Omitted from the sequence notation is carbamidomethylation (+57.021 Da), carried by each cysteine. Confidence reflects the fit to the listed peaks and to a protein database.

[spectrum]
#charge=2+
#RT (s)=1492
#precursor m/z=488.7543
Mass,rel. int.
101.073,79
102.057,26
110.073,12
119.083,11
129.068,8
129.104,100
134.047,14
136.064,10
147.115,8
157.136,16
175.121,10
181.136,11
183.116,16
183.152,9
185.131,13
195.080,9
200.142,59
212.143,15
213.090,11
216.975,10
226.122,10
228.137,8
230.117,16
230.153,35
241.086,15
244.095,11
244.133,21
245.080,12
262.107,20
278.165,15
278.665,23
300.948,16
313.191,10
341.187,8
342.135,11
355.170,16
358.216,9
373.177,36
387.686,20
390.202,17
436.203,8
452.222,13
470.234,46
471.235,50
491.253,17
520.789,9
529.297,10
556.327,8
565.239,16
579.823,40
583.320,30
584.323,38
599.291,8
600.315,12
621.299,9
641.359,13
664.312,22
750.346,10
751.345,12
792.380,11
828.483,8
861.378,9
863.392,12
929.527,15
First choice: LAQVENM(ox)R (prob. 0.90)
PTMs: oxidation on M7 | Monoisotopic mass: 975.4808 Da | Precursor error: +13.6 ppm | Share of listed intensity explained: 20% | Backbone bonds with an ion: 5 of 7 | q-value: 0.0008 | Taxon: Brochothrix thermosphacta
Fragment matches: immonium Q at 101.07 | immonium E at 102.06 | y5 at 664.31 | y6-H2O++ at 387.69 | y4 at 565.24 | a2 at 157.14 | b2 at 185.13 | y5-CH4SO at 600.32 | y6 at 792.38 | b3 at 313.19 | y1 at 175.12 | y3 at 436.20

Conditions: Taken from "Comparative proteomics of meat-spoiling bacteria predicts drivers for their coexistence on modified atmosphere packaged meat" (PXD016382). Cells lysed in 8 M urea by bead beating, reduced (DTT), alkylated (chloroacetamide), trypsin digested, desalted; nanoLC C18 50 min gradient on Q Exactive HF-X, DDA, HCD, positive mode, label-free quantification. Protein digestion was performed with trypsin. Instrument = Q Exactive HF-X; fragmentation = HCD.